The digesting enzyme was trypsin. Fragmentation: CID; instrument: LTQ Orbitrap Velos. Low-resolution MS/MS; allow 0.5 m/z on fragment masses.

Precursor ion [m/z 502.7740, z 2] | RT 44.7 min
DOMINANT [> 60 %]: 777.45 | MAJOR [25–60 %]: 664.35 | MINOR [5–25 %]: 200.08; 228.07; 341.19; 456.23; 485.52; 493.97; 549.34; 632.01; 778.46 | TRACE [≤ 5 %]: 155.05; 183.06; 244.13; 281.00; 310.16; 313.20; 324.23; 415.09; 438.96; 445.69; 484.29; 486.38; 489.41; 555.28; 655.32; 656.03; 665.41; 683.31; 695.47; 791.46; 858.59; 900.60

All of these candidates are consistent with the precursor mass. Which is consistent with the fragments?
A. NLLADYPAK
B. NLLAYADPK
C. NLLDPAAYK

Answer: C

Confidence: 0.99
Peak labels:
ion	m/z
y2	310.16
y5	549.34
y6	664.35
y7	777.45
y8++	445.69
b2	228.07
b3	341.19
b4	456.23
b3-NH3	324.23
a2	200.08
p-H2O++	493.97
y6 isotope	665.41
y7 isotope	778.46